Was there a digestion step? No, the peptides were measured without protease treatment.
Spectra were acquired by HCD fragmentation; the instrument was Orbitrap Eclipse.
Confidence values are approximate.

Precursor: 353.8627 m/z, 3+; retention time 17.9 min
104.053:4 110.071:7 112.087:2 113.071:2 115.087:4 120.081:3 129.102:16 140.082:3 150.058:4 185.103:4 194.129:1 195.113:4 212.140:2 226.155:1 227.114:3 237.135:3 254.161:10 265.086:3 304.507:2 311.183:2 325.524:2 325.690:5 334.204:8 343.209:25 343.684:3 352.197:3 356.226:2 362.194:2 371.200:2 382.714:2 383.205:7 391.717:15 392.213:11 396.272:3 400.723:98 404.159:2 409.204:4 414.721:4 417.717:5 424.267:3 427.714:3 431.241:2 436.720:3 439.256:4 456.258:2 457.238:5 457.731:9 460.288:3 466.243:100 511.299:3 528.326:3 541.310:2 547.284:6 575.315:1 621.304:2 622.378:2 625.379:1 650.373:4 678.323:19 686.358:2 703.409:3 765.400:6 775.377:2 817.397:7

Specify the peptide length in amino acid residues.
Residues: 9.

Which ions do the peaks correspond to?
150.058 y1 | 265.086 y2 | 621.304 y5 | 678.323 y6 | 417.717 y7++ | 466.243 y8++ | 226.155 b2 | 404.159 y3-NH3 | 817.397 y7-NH3 | 409.204 y7-NH3++ | 457.238 y8-H2O++ | 457.731 y8-NH3++ | 311.183 int. PRG | 424.267 int. PRGL | 511.299 int. PRGLS | 104.053 imm. M | 112.087 imm. R-NH3

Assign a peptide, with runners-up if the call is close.
KPRGLSRDM
Confidence: firm, 99%

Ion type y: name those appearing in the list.
y1, y2, y5, y6, y7 and y8.

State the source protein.
Multivesicular body subunit 12A (MVB12A, Q96EY5), residues 158 to 166.